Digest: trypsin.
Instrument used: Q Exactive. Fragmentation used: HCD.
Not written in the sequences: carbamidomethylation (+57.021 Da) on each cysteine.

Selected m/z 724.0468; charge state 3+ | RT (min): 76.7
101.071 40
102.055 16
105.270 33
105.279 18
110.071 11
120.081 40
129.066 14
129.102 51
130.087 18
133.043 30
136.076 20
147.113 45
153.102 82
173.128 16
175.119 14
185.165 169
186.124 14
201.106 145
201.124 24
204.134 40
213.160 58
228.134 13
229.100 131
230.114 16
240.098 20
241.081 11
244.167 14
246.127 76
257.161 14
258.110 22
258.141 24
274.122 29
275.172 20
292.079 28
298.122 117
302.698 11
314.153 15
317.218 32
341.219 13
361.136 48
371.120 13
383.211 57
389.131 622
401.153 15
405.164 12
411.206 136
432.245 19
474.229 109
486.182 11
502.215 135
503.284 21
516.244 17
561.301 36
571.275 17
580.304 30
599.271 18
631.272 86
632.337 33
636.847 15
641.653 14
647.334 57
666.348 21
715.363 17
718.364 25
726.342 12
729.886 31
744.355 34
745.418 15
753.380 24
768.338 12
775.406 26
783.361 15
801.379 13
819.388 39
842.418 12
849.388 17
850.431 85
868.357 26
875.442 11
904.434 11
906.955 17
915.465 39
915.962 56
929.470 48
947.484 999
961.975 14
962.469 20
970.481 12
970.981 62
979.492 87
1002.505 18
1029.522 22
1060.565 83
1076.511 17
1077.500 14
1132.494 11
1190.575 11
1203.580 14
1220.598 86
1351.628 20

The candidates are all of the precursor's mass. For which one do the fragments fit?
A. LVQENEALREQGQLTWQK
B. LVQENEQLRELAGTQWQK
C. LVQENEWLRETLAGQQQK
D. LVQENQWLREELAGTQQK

D fits best. b and y ions matched in the spectrum: 6 for A, 6 for B, 7 for C and 12 for D.

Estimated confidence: 0.99
Fragment annotation: {"imm(Q)": 101.071, "imm(E)": 102.055, "y1-H2O": 129.102, "y1-NH3": 130.087, "y1": 147.113, "a2": 185.165, "b2": 213.160, "y2-H2O": 257.161, "y2-NH3": 258.141, "y2": 275.172, "b3": 341.219, "y5": 561.301, "y10²⁺": 580.304, "y6": 632.337, "y11²⁺": 636.847, "precursor-NH3³⁺": 718.364, "y12²⁺": 729.886, "y7": 745.418, "y14-NH3²⁺": 842.418, "b15-H2O²⁺": 875.442, "y15-NH3²⁺": 906.955, "y15²⁺": 915.465, "y15²⁺ iso1": 915.962, "y16-H2O²⁺": 970.481, "y16-NH3²⁺": 970.981, "y16²⁺": 979.492}